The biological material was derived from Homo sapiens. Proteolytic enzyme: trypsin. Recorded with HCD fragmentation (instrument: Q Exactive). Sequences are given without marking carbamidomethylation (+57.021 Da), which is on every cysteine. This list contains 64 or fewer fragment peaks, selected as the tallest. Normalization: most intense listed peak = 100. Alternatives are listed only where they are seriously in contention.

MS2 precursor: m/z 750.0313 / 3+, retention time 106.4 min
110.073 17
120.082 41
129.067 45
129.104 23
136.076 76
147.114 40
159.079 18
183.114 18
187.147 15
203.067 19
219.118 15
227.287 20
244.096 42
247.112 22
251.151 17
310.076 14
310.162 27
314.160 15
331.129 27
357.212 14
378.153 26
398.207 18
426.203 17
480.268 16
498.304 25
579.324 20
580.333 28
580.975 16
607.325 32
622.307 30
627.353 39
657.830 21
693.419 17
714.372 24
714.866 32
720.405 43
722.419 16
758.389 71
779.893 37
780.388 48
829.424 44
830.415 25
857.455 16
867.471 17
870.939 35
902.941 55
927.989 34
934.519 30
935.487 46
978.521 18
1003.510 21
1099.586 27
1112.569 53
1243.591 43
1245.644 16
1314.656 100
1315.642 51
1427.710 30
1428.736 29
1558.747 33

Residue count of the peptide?
It contains 18 residues.

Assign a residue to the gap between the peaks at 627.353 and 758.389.
With a residue mass of 131.040, methionine (M) matches the gap of 131.036.

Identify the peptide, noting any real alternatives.
AGDSLM[+15.9949]VMIAMK[+226.0776]MEHTIK (90%)

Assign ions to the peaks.
110.073 is imm H; 129.067 is b2+; 129.104 is y1-H2O+; 147.114 is y1+; 203.067 is int. DS; 219.118 is int. M[+15.9949]V-CO; 244.096 is b3+; 247.112 is int. M[+15.9949]V; 331.129 is b4+; 378.153 is int. M[+15.9949]VM; 426.203 is b5-H2O+; 498.304 is y4+; 622.307 is y8++; 627.353 is y5+; 657.830 is y9++; 714.372 is y10++; 758.389 is y6+; 779.893 is y11++; 780.388 is y11++ isotope; 829.424 is y12++; 870.939 is y13-CH4SO++; 902.941 is y13++; 1112.569 is y7+; 1243.591 is y8+; 1314.656 is y9+; 1427.710 is y10+; 1558.747 is y11+

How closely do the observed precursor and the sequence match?
Calculated m/z 750.0271 implies an error of +5.6 ppm.

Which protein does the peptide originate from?
Methylcrotonoyl-CoA carboxylase subunit alpha, mitochondrial (MCCC1, Q96RQ3), residues 670 to 687.

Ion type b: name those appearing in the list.
b2, b3 and b4.